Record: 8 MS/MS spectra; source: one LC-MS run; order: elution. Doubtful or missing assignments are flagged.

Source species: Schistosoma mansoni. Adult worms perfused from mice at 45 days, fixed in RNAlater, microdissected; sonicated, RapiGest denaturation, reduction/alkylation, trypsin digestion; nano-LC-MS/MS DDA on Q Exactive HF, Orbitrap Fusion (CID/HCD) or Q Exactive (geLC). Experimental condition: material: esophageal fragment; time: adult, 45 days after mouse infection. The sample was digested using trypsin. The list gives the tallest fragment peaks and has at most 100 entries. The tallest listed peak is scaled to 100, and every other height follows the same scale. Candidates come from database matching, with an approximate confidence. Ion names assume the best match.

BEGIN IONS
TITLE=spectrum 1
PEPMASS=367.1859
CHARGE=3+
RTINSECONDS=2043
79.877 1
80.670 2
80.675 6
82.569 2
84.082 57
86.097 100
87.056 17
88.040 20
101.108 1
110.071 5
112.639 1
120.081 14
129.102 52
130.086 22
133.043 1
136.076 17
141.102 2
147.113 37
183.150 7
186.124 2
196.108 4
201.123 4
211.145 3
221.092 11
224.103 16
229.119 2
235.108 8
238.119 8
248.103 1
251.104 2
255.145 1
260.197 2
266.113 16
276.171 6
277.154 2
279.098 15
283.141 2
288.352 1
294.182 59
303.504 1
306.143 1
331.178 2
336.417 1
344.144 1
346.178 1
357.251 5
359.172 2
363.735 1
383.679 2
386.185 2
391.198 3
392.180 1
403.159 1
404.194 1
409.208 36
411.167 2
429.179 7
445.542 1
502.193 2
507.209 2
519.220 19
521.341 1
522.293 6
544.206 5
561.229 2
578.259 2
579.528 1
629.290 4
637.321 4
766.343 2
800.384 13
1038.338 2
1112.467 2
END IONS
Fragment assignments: immonium K-NH3 (84.082) | immonium L/I (86.097) | a1 (87.056) | immonium D (88.040) | immonium K (101.108) | immonium F (120.081) | y1-H2O (129.102) | y1-NH3 (130.086) | immonium Y (136.076) | y1 (147.113) | int GK (186.124) | int DL-CO (201.123) | int DL (229.119) | int YD-CO (251.104) | y2-H2O (276.171) | y2-NH3 (277.154) | int YD (279.098) | b3-NH3 (283.141) | y2 (294.182) | int DLD (344.144) | b6 2+ (346.178) | y3-H2O (391.198) | y3-NH3 (392.180) | y3 (409.208) | int YDLD (507.209) | y4 (522.293) | b5-NH3 (561.229) | b5 (578.259) | y5 (637.321) | y6 (800.384)
ID: NGKYDLDFK, probability 0.99

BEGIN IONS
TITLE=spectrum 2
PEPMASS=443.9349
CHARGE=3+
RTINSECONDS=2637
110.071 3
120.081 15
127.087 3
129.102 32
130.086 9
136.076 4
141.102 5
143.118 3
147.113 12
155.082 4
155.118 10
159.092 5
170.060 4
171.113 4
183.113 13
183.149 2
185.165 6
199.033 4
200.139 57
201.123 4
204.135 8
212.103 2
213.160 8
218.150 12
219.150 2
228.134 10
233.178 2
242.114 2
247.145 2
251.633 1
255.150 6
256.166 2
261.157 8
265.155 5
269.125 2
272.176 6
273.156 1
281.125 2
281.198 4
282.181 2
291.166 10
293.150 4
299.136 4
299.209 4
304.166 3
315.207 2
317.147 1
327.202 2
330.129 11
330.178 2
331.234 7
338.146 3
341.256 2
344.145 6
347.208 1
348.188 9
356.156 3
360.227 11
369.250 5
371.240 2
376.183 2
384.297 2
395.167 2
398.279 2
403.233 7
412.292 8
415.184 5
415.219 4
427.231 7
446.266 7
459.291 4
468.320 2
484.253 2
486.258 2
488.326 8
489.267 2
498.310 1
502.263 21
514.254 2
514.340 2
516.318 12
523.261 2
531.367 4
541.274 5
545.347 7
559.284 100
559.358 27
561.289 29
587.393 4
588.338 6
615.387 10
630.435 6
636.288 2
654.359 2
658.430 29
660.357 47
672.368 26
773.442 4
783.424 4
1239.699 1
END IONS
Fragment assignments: immonium F (120.081) | int GP-CO (127.087) | y1-H2O (129.102) | y1-NH3 (130.086) | b3-H2O 2+ (141.102) | int LG-CO (143.118) | y1 (147.113) | int GP (155.082) | int LG (171.113) | b2-NH3 (183.113) | int VI-CO (185.165) | b2 (200.139) | y2 (204.135) | int GGP (212.103) | int VI (213.160) | int FV-CO (219.150) | int LGG (228.134) | int PGS (242.114) | int FV (247.145) | y6 2+ (251.633) | int GGPG (269.125) | y3-H2O (273.156) | b3-H2O (281.198) | b3-NH3 (282.181) | y3 (291.166) | int GPGS (299.136) | b3 (299.209) | int VLGG (327.202) | y4-H2O (330.178) | int KVI (341.256) | y4 (348.188) | int VIF (360.227) | a4 (384.297) | b4 (412.292) | y5-H2O (427.231) | y6-H2O (484.253) | int KVIF (488.326) | y6 (502.263) | a5 (531.367) | y7-H2O (541.274) | y7 (559.284) | b5 (559.358) | a6 (630.435) | y8-H2O (654.359) | b6 (658.430) | y8 (672.368)
ID: AKVIFVLGGPGSGK, probability 0.99

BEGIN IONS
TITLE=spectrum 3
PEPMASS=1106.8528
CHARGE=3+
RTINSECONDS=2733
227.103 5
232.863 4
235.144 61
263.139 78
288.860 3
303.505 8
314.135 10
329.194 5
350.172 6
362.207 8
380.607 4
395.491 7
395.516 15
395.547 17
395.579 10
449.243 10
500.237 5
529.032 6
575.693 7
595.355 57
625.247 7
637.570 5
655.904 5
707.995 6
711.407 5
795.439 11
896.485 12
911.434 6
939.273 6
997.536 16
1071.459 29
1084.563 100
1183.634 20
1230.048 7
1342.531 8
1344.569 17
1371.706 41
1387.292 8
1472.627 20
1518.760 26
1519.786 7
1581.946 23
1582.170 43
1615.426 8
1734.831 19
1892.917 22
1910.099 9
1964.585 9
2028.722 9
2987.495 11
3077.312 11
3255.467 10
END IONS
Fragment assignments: int PE (227.103) | a2 (235.144) | b2 (263.139) | int SPE (314.135) | int YVS (350.172) | b3 (362.207) | b4 (449.243) | y5 (595.355) | y7 (795.439) | y8 (896.485) | y9 (997.536) | y10 (1084.563) | y11 (1183.634) | y13 (1371.706) | y14 (1518.760) | y16 (1734.831) | y18 (1892.917)
ID: VYVSPESSSSSSSAASASEFSTVSTTAEPTHLK, probability 0.90

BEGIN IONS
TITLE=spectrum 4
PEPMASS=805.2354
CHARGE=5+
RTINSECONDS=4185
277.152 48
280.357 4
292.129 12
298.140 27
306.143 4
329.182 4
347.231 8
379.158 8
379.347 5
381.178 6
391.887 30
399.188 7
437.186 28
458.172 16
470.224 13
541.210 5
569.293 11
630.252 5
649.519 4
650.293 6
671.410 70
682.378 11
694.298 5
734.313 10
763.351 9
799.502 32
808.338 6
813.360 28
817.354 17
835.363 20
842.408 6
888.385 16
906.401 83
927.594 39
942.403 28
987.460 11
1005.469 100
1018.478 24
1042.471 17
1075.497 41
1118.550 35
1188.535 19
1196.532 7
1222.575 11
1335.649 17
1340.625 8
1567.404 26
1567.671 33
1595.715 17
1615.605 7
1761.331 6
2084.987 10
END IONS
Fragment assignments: b2 (277.152) | int YQ (292.129) | int PAE (298.140) | y3 (347.231) | int SYQ (379.158) | int PAET (399.188) | b3 (437.186) | int C[Carbamidomethyl]PAE (458.172) | int PAETA (470.224) | int PAETAV (569.293) | y6 (671.410) | b6 (734.313) | y7 (799.502) | b7-H2O (817.354) | b7 (835.363) | b8-H2O (888.385) | b8 (906.401) | y8 (927.594) | b9-H2O (987.460) | b9 (1005.469) | b10 (1118.550)
ID: IYC[Carbamidomethyl]PAETAVLLASYQYLIRNEANGPSTVKKPLNISK, probability 0.90

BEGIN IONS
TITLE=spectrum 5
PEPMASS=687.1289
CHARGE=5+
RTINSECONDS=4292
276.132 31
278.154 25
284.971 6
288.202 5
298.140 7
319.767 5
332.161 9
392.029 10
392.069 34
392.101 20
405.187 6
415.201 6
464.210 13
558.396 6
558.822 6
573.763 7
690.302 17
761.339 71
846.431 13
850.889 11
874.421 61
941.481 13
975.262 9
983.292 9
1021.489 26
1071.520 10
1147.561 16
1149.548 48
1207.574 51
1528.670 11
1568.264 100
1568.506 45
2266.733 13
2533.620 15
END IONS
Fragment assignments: int FQ (276.132) | y2 (278.154) | int PEA (298.140) | int PSF (332.161) | b3 (464.210) | b5 (690.302) | b6 (761.339) | a7 (846.431) | b7 (874.421) | y8 (941.481) | b8 (1021.489) | b9 (1149.548) | y10 (1207.574)
ID: FRC[Carbamidomethyl]PEALFQPSFLGMESAGVHETTFNSIMK, probability 0.90

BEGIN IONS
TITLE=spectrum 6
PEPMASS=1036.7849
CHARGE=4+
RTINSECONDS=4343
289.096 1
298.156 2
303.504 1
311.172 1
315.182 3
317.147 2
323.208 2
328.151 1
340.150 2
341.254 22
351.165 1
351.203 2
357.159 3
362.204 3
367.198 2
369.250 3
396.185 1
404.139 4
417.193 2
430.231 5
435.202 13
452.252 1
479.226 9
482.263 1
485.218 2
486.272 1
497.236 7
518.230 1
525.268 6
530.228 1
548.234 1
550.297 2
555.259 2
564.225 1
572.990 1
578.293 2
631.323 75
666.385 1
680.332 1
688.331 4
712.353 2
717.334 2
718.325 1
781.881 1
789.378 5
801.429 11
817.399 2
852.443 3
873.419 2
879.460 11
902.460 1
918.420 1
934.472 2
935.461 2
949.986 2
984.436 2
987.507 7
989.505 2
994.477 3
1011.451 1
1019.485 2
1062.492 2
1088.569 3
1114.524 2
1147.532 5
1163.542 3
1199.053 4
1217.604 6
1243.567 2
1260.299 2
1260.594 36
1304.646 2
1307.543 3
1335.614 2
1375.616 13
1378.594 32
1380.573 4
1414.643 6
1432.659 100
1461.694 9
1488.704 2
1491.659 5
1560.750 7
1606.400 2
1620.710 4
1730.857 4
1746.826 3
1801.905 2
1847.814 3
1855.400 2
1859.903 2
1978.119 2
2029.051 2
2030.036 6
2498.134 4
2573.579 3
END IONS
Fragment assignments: int GVPG (311.172) | int KPP (323.208) | int PTE (328.151) | a4 (341.254) | int VPGP (351.203) | y3 (367.198) | b4 (369.250) | int KPPE (452.252) | int SVLW (486.272) | y11 2+ (555.259) | y9 (879.460) | y10 (994.477) | y13 (1335.614) | y14-H2O (1414.643) | y14 (1432.659) | y15 (1560.750) | y16 (1746.826) | y17 (1859.903)
ID: VLGVPGPVTSLEAHVESPTEVSVLWKPPEDDGGSPLTGYK, probability 0.90
Probable second peptide in the scan: DFETAITHYDNAIELDPTC[Carbamidomethyl]ITYYTNK, 3+, precursor 1036.81. Ions: y3 (362.204) | y4 (525.268) | y5 (688.331) | y6 (789.378) | y7 (902.460) | y8 (1062.492) | y9 (1163.542) | y10 (1260.594) | y11 (1375.616) | b12 (1378.594) | y12 (1488.704) | b14 (1620.710)

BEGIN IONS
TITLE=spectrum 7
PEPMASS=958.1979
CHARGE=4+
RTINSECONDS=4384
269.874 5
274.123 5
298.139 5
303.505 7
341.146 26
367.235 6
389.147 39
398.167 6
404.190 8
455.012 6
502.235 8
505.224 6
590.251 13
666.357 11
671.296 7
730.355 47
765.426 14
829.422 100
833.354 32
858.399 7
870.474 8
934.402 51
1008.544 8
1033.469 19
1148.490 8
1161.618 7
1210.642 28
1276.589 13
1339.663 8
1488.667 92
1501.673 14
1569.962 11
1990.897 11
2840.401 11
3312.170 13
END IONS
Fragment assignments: int LC[Carbamidomethyl] (274.123) | int PDQ (341.146) | int LC[Carbamidomethyl]D (389.147) | int PDQG (398.167) | y3 (404.190) | int LLC[Carbamidomethyl]D (502.235) | y5 (590.251) | b6-CH4SO (666.357) | b6 (730.355) | b7-CH4SO (765.426) | b7 (829.422) | y7 (833.354) | y8 (934.402) | y9 (1033.469) | y10 (1148.490) | y11 (1276.589) | b12 (1339.663) | y13 (1488.667)
ID: IM[Oxidation]RPTDVPDQGLLC[Carbamidomethyl]DLLWSDPDKDVTGWGENDR, probability 0.90

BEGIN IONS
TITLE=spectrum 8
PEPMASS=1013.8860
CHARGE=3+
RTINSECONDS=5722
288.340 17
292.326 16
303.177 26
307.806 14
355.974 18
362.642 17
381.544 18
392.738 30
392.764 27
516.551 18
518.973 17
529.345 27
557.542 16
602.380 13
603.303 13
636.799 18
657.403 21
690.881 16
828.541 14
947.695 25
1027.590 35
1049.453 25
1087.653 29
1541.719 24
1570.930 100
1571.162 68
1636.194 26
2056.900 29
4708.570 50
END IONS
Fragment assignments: y2 (303.177) | y4 (529.345) | y5 (657.403) | y8 (1027.590)
ID: FLDGGLISNNPTLDVLTEIQELQLLQR, probability 0.60